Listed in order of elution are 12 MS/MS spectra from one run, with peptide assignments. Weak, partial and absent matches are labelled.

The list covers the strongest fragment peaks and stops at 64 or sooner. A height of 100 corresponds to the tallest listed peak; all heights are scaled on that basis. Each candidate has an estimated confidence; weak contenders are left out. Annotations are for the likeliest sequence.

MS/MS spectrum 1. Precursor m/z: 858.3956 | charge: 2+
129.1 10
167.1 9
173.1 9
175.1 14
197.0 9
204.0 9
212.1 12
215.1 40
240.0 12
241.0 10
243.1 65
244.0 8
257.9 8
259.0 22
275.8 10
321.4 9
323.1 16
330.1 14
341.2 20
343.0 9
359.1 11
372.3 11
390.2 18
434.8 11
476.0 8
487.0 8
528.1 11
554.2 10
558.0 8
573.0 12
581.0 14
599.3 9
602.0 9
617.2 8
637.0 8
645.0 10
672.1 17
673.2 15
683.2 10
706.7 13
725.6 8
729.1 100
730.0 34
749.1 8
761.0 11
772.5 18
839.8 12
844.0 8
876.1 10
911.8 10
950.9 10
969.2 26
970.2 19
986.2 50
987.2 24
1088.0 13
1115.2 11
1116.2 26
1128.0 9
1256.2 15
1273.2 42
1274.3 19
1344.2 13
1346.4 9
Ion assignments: [(175.1, "y_1 +R"), (275.8, "y_2 +T"), (390.2, "y_4 +GG"), (672.1, "y_7 +GPQ"), (729.1, "y_8 +G"), (986.2, "y_10 +QE"), (1115.2, "y_11 +E"), (558.0, "y_11++"), (1273.2, "y_13 +GT"), (1344.2, "y_14 +A"), (243.1, "b_2 +IE"), (257.9, "y_2-H2O"), (259.0, "y_2-NH3"), (1256.2, "y_13-NH3"), (215.1, "a_2"), (573.0, "a_6"), (969.2, "b_9-H2O or y_10-NH3"), (1274.3, "y_13 isotope")]
Putative peptide: IEEAGTEQEGGPQGGTR
Confidence in the match: 99%
Intensity explained: 47%
Protein: KN motif and ankyrin repeat domain-containing protein 4 (KANK4, Q5T7N3)
Residues: 501-517
Organism: Homo sapiens

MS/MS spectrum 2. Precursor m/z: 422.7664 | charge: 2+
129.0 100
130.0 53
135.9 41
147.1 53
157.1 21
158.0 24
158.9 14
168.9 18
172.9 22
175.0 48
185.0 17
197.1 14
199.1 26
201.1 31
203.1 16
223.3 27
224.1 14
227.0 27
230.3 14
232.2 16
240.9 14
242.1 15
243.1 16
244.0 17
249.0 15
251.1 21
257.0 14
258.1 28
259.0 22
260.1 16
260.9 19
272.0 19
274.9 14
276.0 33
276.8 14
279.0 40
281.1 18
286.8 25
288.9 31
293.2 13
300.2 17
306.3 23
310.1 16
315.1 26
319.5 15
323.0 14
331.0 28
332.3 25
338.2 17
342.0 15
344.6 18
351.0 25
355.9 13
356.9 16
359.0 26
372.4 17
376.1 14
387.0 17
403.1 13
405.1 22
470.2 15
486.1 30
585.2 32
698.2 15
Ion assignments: no assignments
Putative peptide: unknown

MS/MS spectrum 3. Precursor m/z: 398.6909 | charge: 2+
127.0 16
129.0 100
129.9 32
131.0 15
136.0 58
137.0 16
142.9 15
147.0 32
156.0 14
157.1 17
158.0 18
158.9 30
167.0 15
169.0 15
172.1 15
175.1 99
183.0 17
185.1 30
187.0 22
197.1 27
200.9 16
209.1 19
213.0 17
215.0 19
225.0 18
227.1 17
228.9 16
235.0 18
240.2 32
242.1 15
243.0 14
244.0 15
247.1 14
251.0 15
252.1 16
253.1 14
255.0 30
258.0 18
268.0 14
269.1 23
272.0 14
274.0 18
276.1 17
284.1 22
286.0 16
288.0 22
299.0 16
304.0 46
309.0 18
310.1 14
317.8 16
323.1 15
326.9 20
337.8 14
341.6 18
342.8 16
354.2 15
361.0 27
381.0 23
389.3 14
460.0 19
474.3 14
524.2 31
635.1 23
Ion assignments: no assignments
Putative peptide: unknown

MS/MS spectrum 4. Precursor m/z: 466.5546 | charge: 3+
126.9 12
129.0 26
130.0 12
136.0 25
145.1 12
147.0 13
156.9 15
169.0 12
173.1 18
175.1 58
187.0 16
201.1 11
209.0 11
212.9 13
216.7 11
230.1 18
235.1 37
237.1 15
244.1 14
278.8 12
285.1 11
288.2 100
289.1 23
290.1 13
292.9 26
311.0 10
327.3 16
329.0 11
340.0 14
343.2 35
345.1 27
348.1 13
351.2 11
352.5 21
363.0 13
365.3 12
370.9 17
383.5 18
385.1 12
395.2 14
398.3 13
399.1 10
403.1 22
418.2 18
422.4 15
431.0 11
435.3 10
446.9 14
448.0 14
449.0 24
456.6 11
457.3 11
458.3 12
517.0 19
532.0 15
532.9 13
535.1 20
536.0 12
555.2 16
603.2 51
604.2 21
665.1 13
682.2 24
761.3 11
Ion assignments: [(175.1, "y_1 +R"), (288.2, "y_2 +I"), (603.2, "y_5 +AED"), (235.1, "b_2 +HP"), (363.0, "b_3 +Q"), (535.1, "b_5 +GD"), (682.2, "b_6 +M[Oxidation]"), (398.3, "b_7++ +I"), (385.1, "y_3-H2O"), (345.1, "b_3-H2O"), (403.1, "b_4-NH3 or y_3"), (604.2, "y_5 isotope")]
Putative peptide: HPQGDM[Oxidation]IAEDIR
Confidence in the match: 99%
Intensity explained: 34%
Protein: Periplakin (PPL, O60437)
Residues: 97-108
Organism: Homo sapiens

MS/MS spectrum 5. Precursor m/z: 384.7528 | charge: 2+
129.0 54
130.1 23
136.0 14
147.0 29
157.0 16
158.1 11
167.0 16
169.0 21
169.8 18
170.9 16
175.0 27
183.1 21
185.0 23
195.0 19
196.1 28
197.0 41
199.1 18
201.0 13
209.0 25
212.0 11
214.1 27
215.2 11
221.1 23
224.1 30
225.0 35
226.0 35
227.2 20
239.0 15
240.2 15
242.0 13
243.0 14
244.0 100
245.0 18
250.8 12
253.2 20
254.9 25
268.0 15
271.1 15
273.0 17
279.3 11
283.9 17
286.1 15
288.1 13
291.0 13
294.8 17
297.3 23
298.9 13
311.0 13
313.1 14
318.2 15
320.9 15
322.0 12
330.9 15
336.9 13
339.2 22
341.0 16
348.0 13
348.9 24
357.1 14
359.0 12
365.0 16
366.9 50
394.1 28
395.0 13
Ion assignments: no assignments
Putative peptide: none found

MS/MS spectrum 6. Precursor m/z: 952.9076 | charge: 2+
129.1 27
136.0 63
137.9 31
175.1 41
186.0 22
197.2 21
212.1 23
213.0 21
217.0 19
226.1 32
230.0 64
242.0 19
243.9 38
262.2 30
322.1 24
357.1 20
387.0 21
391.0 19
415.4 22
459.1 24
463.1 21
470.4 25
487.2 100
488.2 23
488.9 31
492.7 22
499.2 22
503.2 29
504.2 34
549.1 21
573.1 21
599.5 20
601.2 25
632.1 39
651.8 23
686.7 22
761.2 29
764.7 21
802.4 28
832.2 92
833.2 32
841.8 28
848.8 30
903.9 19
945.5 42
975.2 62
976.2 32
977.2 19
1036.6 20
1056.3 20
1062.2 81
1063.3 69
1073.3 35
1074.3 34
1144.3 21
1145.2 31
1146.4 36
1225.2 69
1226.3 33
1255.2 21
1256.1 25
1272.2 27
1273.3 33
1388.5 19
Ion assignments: [(175.1, "y_1 +R"), (262.2, "y_2 +S"), (487.2, "y_4 +PQ"), (601.2, "y_5 +N"), (975.2, "y_8 +PNY"), (1062.2, "y_9 +S"), (1225.2, "y_10 +Y"), (1388.5, "y_11 +Y"), (212.1, "b_2-NH3"), (499.2, "b_5-NH3"), (387.0, "a_4"), (136.0, "imm(Y)"), (488.2, "y_4 isotope"), (976.2, "y_8 isotope"), (1063.3, "y_9 isotope"), (1226.3, "y_10 isotope")]
Putative peptide: NNEGTYYSPNYNPQSR selected as M+1
Confidence in the match: 85%
Intensity explained: 35%

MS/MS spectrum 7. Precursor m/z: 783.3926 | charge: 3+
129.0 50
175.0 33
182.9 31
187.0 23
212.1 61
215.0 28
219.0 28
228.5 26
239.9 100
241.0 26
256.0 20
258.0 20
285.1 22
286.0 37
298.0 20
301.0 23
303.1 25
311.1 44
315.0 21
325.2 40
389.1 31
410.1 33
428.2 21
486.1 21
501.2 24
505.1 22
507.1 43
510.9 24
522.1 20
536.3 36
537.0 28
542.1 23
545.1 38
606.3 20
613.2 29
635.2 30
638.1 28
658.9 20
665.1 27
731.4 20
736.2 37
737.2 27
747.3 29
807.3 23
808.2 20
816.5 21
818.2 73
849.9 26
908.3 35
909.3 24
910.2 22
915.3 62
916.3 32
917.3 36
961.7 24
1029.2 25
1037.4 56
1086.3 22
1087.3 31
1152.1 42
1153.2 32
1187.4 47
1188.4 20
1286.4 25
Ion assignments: [(175.0, "y_1 +R"), (303.1, "y_2 +K"), (545.1, "y_4 +EI"), (747.3, "y_6 +SD"), (818.2, "y_7 +A"), (1086.3, "y_10 +GNP"), (1187.4, "y_11 +T"), (1286.4, "y_12 +V"), (961.7, "y_17++"), (258.0, "b_2 +EQ"), (1087.3, "b_20++"), (285.1, "y_2-H2O"), (286.0, "y_2-NH3"), (522.1, "b_5-H2O"), (301.0, "a_3"), (915.3, "y_8 or b_8"), (1188.4, "y_11 isotope")]
Putative peptide: EQAPNLVYM[Oxidation]VTGNPASDEIKR
Confidence in the match: 99%
Intensity explained: 27%
Protein: von Willebrand factor (VWF, P04275)
Residues: 1598-1618
Organism: Homo sapiens

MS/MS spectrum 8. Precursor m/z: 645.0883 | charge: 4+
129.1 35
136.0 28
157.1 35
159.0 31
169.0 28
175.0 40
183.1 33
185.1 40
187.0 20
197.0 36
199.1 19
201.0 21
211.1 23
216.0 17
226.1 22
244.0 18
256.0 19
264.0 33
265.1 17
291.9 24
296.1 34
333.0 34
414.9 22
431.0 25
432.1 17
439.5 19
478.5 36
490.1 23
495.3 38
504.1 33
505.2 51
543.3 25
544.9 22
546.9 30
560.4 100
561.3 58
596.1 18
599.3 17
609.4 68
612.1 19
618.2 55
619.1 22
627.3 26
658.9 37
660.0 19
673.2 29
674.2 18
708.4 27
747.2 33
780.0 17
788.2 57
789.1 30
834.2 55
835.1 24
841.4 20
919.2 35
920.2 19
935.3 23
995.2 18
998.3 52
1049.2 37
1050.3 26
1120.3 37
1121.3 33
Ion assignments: no assignments
Putative peptide: unknown

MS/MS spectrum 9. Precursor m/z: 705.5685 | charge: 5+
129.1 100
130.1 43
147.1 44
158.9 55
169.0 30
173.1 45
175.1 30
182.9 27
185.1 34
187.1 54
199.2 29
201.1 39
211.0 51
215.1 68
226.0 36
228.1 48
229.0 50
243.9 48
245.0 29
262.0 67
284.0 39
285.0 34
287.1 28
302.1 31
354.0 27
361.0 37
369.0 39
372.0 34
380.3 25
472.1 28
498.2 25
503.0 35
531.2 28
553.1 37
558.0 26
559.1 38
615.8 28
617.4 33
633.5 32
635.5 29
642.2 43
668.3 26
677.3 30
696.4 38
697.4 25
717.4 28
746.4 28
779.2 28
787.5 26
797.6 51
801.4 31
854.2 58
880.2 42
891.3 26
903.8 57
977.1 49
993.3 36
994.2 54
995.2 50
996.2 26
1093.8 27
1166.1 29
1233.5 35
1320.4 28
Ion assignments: [(147.1, "y_1 +K"), (262.0, "y_2 +D"), (361.0, "y_3 +V"), (1233.5, "y_10"), (1320.4, "y_11 +S"), (797.6, "y_14++ +SSV"), (854.2, "y_15++ +I"), (903.8, "y_16++ +V"), (977.1, "y_17++ +F"), (228.1, "b_2 +VQ"), (129.1, "y_1-H2O"), (287.1, "a_3")]
Putative peptide: VQSVDKQYNDGLSHFVISSVSPTRYELIVDK
Confidence in the match: 90%
Intensity explained: 25%
Protein: Laminin subunit alpha-4 (LAMA4, Q16363)
Residues: 1300-1330
Organism: Homo sapiens

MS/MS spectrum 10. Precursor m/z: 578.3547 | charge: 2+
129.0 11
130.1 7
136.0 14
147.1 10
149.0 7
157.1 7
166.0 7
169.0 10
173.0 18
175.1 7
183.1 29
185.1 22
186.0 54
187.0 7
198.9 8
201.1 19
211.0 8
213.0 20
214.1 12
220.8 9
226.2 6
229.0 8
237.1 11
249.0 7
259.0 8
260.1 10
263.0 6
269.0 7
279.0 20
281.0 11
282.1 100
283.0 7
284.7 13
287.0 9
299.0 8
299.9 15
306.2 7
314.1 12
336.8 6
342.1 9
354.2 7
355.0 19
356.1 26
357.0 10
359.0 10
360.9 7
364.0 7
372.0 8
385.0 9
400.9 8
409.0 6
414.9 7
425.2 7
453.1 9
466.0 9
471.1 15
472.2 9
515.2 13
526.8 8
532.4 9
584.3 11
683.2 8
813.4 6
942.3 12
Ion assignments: [(147.1, "y_1 +K"), (260.1, "y_2 +L"), (359.0, "y_3 +V"), (813.4, "y_7"), (942.3, "y_8 +E"), (129.0, "y_1-H2O"), (342.1, "y_3-NH3"), (186.0, "a_2")]
Putative peptide: NVEELVIVLK
Confidence in the match: 70%

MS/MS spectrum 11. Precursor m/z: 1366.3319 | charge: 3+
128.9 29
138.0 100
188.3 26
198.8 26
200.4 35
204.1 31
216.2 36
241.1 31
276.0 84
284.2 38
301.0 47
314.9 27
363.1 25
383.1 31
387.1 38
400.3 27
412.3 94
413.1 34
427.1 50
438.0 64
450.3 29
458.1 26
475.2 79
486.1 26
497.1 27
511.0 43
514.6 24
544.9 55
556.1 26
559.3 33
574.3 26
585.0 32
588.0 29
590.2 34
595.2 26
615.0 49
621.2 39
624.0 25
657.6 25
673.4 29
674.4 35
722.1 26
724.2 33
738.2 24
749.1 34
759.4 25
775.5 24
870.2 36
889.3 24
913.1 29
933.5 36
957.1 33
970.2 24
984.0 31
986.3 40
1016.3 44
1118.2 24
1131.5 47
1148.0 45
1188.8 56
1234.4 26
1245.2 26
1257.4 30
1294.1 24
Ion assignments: [(138.0, "y_2++ +KK"), (475.2, "y_4 +VT"), (588.0, "y_5 +I"), (759.4, "y_7 +GN"), (1016.3, "y_9 +EQ"), (1131.5, "y_10 +D"), (1188.8, "y_21++"), (363.1, "b_3 +NTF"), (458.1, "y_4-NH3"), (574.3, "b_5-H2O")]
Putative peptide: NTFTQVVQGNEFQNIPGEQVTEEQFTDEQGNIVTKK
Confidence in the match: 90%
Intensity explained: 20%
Protein: Ankyrin-1 (ANK1, P16157)
Residues: 1791-1826
Organism: Homo sapiens

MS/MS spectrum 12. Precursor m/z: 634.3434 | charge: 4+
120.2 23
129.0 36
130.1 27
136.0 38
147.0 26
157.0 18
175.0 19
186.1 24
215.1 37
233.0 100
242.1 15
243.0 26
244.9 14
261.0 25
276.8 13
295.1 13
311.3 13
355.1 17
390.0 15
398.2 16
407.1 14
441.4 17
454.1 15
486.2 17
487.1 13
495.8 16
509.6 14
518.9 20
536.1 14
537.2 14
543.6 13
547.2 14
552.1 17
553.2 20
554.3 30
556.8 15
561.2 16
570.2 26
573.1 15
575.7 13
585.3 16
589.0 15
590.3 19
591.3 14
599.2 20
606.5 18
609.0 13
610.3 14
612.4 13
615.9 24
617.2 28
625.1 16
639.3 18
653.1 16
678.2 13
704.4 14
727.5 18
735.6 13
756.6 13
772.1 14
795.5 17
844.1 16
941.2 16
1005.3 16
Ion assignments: [(175.0, "y_1 +R"), (590.3, "y_6"), (653.1, "y_14++"), (242.1, "b_2 +QI"), (612.4, "b_5 +ELQ"), (398.2, "y_4-H2O"), (486.2, "y_5-NH3"), (120.2, "imm(F)")]
Putative peptide: QIELQFTIGEAITSAAIGTSSVAAR
Confidence in the match: 45%
Runners-up: FLEIGKFDLSQNHPLGM[Oxidation]AIFLK [25%]
The fragments do not clearly separate these candidates.

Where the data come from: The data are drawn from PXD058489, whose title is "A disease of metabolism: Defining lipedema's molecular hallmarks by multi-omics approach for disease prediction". Material from Homo sapiens was analysed. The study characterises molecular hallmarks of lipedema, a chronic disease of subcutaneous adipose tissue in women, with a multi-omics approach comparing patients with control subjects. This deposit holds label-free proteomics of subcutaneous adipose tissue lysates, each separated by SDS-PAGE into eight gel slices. The sample: run type: fraction series; material: subcutaneous adipose tissue; fraction: gel slice 1. Cleaved with trypsin. Source instrument: Orbitrap Fusion Lumos. Low-resolution MS/MS; allow 0.5 m/z on fragment masses.